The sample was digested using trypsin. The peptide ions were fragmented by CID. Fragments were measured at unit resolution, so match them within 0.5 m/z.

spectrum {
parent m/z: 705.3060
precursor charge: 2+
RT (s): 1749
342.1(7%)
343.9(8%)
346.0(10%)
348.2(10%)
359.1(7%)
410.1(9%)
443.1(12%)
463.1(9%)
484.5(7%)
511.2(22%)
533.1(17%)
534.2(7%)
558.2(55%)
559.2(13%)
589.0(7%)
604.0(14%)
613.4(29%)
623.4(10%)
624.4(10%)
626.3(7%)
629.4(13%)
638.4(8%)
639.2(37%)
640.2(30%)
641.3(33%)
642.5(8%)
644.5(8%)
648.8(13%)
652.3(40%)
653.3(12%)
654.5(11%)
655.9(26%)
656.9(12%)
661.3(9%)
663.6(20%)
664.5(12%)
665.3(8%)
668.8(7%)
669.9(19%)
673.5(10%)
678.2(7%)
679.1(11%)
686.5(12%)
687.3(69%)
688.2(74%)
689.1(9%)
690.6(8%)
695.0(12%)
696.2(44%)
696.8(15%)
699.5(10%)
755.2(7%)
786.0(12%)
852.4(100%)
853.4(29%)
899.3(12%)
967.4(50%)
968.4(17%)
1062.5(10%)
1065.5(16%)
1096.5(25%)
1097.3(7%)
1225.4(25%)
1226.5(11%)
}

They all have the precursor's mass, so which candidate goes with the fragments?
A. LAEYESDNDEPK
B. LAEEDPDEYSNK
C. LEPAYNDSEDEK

B; LAEEDPDEYSNK. Ion matches (b and y): 5 for A, 15 for B and 2 for C.

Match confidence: confident, 99%
Matched peaks: 348.2: y3 | 443.1: b4 | 484.5: y8^2 | 511.2: y4 | 558.2: b5 | 559.2: b5 iso1 | 613.4: y10^2 | 640.2: y5 | 648.8: y11^2 | 696.2: precursor-H2O^2 | 755.2: y6 | 852.4: y7 | 853.4: y7 iso1 | 899.3: b8 | 967.4: y8 | 968.4: y8 iso1 | 1062.5: b9 | 1096.5: y9 | 1097.3: y9 iso1 | 1225.4: y10 | 1226.5: y10 iso1